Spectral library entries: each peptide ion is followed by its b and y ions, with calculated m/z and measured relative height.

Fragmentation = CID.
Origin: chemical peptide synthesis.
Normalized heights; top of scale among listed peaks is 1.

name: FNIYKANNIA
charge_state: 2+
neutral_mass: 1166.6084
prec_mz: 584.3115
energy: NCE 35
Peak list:
203.139, 0.010 "y2"
262.119, 0.210 "b2"
317.182, 0.010 "y3"
375.203, 0.130 "b3"
483.246, 0.240 "b8++"
502.262, 0.010 "y5"
510.777, 0.050 "y9++"
538.266, 0.100 "b4"
539.788, 1.000 "b9++"
630.357, 0.060 "y6"
666.361, 0.060 "b5"
737.398, 0.030 "b6"
793.420, 0.270 "y7"
851.441, 0.040 "b7"
906.504, 0.170 "y8"
965.484, 0.260 "b8"
END

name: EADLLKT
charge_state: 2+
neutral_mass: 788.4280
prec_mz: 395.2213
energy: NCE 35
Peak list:
120.066, 0.084 "y1"
201.087, 0.021 "b2"
248.160, 1.000 "y2"
295.181, 0.021 "y5++"
335.692, 0.021 "b6++"
361.245, 0.305 "y3"
474.329, 0.042 "y4"
542.282, 0.063 "b5"
589.356, 0.063 "y5"
670.377, 0.074 "b6"
END

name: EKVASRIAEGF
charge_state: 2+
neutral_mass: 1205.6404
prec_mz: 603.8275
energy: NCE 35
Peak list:
223.108, 0.333 "y2"
258.145, 0.143 "b2"
352.150, 0.095 "y3"
357.213, 0.381 "b3"
423.187, 0.095 "y4"
425.725, 0.048 "y8++"
428.250, 0.095 "b4"
475.259, 0.190 "y9++"
492.777, 0.428 "b9++"
521.288, 0.428 "b10++"
536.271, 0.048 "y5"
539.306, 0.238 "y10++"
671.383, 0.095 "b6"
692.373, 0.143 "y6"
779.405, 0.428 "y7"
784.468, 0.190 "b7"
850.442, 1.000 "y8"
855.505, 0.333 "b8"
949.510, 1.000 "y9"
984.547, 0.238 "b9"
1041.569, 0.095 "b10"
END

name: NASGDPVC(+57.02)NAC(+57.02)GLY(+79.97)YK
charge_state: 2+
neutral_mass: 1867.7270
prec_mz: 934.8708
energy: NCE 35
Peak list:
273.119, 0.020 "b3"
310.176, 0.170 "y2"
330.141, 0.020 "b4"
445.168, 0.370 "b5"
534.715, 0.630 "y8++"
542.221, 0.060 "b6"
553.206, 0.680 "y3"
614.730, 0.040 "y9++"
641.289, 0.280 "b7"
664.264, 0.040 "y10++"
666.290, 0.080 "y4"
712.791, 0.450 "y11++"
723.311, 0.340 "y5"
770.304, 0.370 "y12++"
798.815, 0.300 "y13++"
801.320, 0.430 "b8"
842.331, 1.000 "y14++"
877.849, 0.480 "y15++"
883.342, 0.260 "y6"
915.362, 0.350 "b9"
954.379, 0.270 "y7"
986.400, 0.230 "b10"
1068.422, 0.270 "y8"
1146.430, 0.200 "b11"
1203.452, 0.100 "b12"
1228.453, 0.840 "y9"
1316.536, 0.290 "b13"
1327.521, 0.040 "y10"
1424.574, 0.870 "y11"
1539.601, 0.030 "y12"
1559.565, 0.240 "b14"
1596.622, 0.150 "y13"
1683.654, 0.020 "y14"
1722.629, 0.130 "b15"
END

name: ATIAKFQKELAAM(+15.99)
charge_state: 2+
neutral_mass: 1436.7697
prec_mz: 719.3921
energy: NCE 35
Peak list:
237.090, 0.130 "y2"
286.176, 0.065 "b3"
308.127, 0.152 "y3"
357.213, 0.130 "b4"
421.212, 0.109 "y4"
477.242, 0.043 "y8++"
485.308, 0.109 "b5"
509.290, 0.130 "b9++"
541.289, 0.109 "y9++"
550.254, 0.174 "y5"
576.808, 0.304 "y10++"
601.351, 0.283 "b11++"
632.377, 0.261 "b6"
633.350, 0.283 "y11++"
636.869, 1.000 "b12++"
678.349, 0.565 "y6"
683.874, 0.348 "y12++"
760.435, 0.283 "b7"
806.408, 0.152 "y7"
888.530, 0.130 "b8"
953.476, 0.870 "y8"
1017.573, 0.109 "b9"
1081.571, 0.174 "y9"
1130.657, 0.413 "b10"
1152.608, 0.065 "y10"
1201.694, 0.326 "b11"
1272.731, 0.196 "b12"
END

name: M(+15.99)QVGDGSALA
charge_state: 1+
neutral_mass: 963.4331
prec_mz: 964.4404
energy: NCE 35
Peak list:
375.170, 0.050 "b3"
432.191, 0.030 "b4"
547.218, 0.150 "b5"
590.278, 0.150 "y7"
604.240, 0.050 "b6"
689.346, 0.160 "y8"
691.272, 0.250 "b7"
762.309, 0.270 "b8"
817.405, 0.050 "y9"
875.393, 1.000 "b9"
END

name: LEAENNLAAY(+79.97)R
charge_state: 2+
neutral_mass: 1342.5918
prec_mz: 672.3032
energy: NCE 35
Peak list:
243.134, 0.190 "b2"
314.171, 0.120 "b3"
418.149, 0.330 "y2"
443.214, 0.120 "b4"
451.200, 0.020 "y7++"
489.186, 0.560 "y3"
515.721, 0.030 "y8++"
551.240, 0.750 "y9++"
557.257, 0.110 "b5"
560.223, 1.000 "y4"
615.761, 0.110 "y10++"
784.384, 0.150 "b7"
787.350, 0.270 "y6"
855.421, 0.100 "b8"
901.393, 0.460 "y7"
926.458, 0.080 "b9"
1030.435, 0.190 "y8"
1101.472, 0.540 "y9"
1169.487, 0.050 "b10"
END

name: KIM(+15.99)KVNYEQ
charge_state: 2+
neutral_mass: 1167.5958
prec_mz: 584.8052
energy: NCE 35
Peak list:
242.186, 0.030 "b2"
259.162, 0.010 "b4++"
276.119, 0.050 "y2"
389.222, 0.110 "b3"
439.182, 0.070 "y3"
447.249, 0.020 "b7++"
511.771, 0.370 "b8++"
517.317, 0.100 "b4"
520.758, 0.130 "y8++"
553.225, 1.000 "y4"
616.385, 0.120 "b5"
652.294, 0.030 "y5"
730.428, 0.100 "b6"
780.389, 0.070 "y6"
893.491, 0.140 "b7"
927.424, 0.180 "y7"
1022.534, 0.340 "b8"
1040.508, 0.180 "y8"
END

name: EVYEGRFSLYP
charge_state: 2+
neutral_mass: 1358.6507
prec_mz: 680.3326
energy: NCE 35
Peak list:
279.134, 0.160 "y2"
521.224, 0.040 "b4"
541.269, 0.060 "b9++"
566.277, 0.040 "y9++"
578.246, 0.030 "b5"
615.811, 0.050 "y10++"
622.801, 1.000 "b10++"
626.318, 0.030 "y5"
734.347, 0.010 "b6"
782.420, 0.010 "y6"
839.441, 0.030 "y7"
968.447, 0.060 "b8"
1081.531, 0.360 "b9"
1131.547, 0.030 "y9"
1244.595, 0.430 "b10"
END

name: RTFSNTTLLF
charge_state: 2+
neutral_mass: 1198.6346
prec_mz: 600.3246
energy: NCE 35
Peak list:
279.170, 0.150 "y2"
392.254, 0.010 "y3"
405.224, 0.020 "b3"
461.243, 0.240 "b8++"
493.302, 0.020 "y4"
517.785, 1.000 "b9++"
707.347, 0.020 "b6"
808.395, 0.060 "b7"
921.479, 0.470 "b8"
1034.563, 0.100 "b9"
END

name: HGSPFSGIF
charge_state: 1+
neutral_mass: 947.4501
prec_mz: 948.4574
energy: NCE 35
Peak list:
423.224, 0.020 "y4"
526.241, 0.040 "b5"
613.273, 0.050 "b6"
667.345, 0.540 "y6"
670.294, 0.080 "b7"
754.377, 0.200 "y7"
783.378, 1.000 "b8"
811.398, 0.040 "y8"
END

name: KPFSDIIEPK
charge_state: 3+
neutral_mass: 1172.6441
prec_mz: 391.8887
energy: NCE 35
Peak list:
147.113, 0.010 "y1"
226.155, 0.040 "b2"
244.166, 0.380 "y2"
288.145, 0.050 "b5++"
300.192, 0.110 "y5++"
344.687, 0.200 "b6++"
357.705, 0.020 "y6++"
373.223, 0.270 "b3"
401.229, 0.130 "b7++"
460.255, 0.010 "b4"
465.750, 0.030 "b8++"
474.755, 0.070 "y8++"
486.292, 1.000 "y4"
575.282, 0.530 "b5"
599.376, 0.030 "y5"
688.366, 0.250 "b6"
END

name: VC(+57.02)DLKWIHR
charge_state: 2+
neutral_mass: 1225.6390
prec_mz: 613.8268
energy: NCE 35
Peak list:
175.119, 0.165 "y1"
260.106, 0.237 "b2"
306.174, 0.021 "y4++"
308.660, 0.021 "b5++"
312.178, 0.454 "y2"
370.222, 0.165 "y5++"
375.133, 1.000 "b3"
425.262, 0.711 "y3"
426.764, 0.423 "y6++"
458.241, 0.052 "b7++"
484.277, 0.474 "y7++"
488.217, 0.351 "b4"
526.771, 0.072 "b8++"
564.293, 0.845 "y8++"
611.341, 0.052 "y4"
616.312, 0.010 "b5"
739.436, 0.897 "y5"
802.392, 0.371 "b6"
852.520, 0.784 "y6"
915.476, 0.371 "b7"
967.547, 0.845 "y7"
1052.535, 0.505 "b8"
1127.578, 0.041 "y8"
END